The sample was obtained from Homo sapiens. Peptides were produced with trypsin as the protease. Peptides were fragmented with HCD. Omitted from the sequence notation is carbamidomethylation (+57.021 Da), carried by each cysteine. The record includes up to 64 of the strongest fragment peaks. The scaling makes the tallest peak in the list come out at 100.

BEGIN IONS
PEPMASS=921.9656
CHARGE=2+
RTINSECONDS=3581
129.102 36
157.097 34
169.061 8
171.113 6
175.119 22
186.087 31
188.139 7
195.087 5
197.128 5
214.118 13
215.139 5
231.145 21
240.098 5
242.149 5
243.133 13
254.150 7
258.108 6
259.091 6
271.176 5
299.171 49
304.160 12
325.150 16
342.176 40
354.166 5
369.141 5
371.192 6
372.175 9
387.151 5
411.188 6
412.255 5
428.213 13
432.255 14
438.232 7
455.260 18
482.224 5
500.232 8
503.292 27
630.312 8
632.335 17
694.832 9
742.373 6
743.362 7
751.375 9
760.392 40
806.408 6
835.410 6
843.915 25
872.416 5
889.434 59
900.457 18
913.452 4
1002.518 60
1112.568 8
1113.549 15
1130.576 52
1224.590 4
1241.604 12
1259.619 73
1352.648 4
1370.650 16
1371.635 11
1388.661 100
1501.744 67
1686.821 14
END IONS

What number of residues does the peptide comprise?
It contains 15 residues.

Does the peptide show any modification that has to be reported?
Yes, this peptide has carbamylation on the N-terminus.

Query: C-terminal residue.
R = arginine.

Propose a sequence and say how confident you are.
(carb)-IGQLEEQLEQEAKER
Confidence: 99%

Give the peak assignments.
1388.661: y11 | 1259.619: y10 | 1501.744: y12 | 1002.518: y8 | 889.434: y7 | 1130.576: y9 | 299.171: internal-GQL | 342.176: b3 | 760.392: y6 | 129.102: a1 | 157.097: b1 | 186.087: internal-GQ | 503.292: y4 | 843.915: y14(2+) | 175.119: y1 | 455.260: b4 | 632.335: y5 | 1370.650: y11-H2O | 325.150: b3-NH3 | 1113.549: y9-NH3 | 432.255: y3 | 1686.821: y14 | 214.118: b2 | 243.133: internal-LE | 428.213: internal-GQLE | 1241.604: y10-H2O | 304.160: y2 | 1371.635: y11-NH3 | 751.375: y12(2+) | 372.175: internal-LEE | 694.832: y11(2+) | 630.312: y10(2+) | 1112.568: y9-H2O | 500.232: internal-QLEE | 743.362: y6-NH3 | 438.232: b4-NH3 | 259.091: internal-EE | 835.410: y14-NH3(2+) | 258.108: internal-EQ | 371.192: internal-QLE | 369.141: internal-EEQ-H2O | 354.166: internal-LEE-H2O | 872.416: y7-NH3 | 240.098: internal-EQ-H2O | 242.149: internal-QL | 215.139: internal-LE-CO | 387.151: internal-EEQ | 913.452: precursor-NH3(2+)